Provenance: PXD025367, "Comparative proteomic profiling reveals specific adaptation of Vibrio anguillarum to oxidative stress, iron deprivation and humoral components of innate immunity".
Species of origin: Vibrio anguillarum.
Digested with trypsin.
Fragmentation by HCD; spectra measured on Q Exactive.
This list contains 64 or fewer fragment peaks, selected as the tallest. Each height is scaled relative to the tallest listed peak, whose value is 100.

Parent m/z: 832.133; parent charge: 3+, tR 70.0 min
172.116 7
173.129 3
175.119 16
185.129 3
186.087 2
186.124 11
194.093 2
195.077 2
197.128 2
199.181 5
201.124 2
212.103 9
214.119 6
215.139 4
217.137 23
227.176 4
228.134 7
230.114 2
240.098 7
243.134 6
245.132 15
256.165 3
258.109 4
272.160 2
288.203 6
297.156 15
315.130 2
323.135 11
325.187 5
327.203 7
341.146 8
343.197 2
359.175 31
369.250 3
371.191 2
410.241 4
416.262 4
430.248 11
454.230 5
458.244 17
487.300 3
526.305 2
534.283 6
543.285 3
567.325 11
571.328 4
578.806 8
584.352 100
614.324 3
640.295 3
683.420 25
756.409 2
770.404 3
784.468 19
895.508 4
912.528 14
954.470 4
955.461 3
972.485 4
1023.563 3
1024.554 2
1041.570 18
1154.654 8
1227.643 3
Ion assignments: 175.12 is y1 | 288.20 is y2 | 416.26 is y3 | 487.30 is y4 | 584.35 is y5 | 683.42 is y6 | 784.47 is y7 | 912.53 is y8 | 1041.57 is y9 | 1154.65 is y10 | 245.13 is b2 | 359.18 is b3 | 458.24 is b4 | 571.33 is b5 | 756.41 is b7 | 972.49 is b9 | 1227.64 is b12 | 567.33 is y5-NH3 | 895.51 is y8-NH3 | 1023.56 is y9-H2O | 954.47 is b9-H2O | 955.46 is b9-NH3 | 217.14 is a2 | 430.25 is a4 | 173.13 is internal SL-CO | 185.13 is internal LA | 186.09 is internal NA | 186.12 is internal NV-CO | 197.13 is internal VP | 199.18 is internal LI-CO | 201.12 is internal SL | 212.10 is internal QT-H2O | 214.12 is internal NV | 215.14 is internal IE-CO | 227.18 is internal LI | 228.13 is internal LN | 230.11 is internal QT | 240.10 is internal EQ-H2O | 243.13 is internal IE | 256.17 is internal LAA | 258.11 is internal EQ | 272.16 is internal SLA | 297.16 is internal PAQ | 315.13 is internal NAE | 327.20 is internal LNV | 343.20 is internal SLAA | 369.25 is internal LAAL | 371.19 is internal IEQ | 410.24 is internal PAQI
Suggested sequence: MLNVINAESLAALIEQTVPAQIR
Assignment confidence: 99%
Modified residues: none | Calculated monoisotopic mass: 2493.3625 Da | Share of listed intensity explained: 87% | Cleavages seen: 17 of 22 | Source protein: Glycine dehydrogenase (decarboxylating) (gcvP, A0AAW4AYF6) | Position in protein: 34-56 | Observed mass: 2493.377 Da | Residues whose order the peaks leave open: M1-L2, N6-A7, E8-S9, L10-A12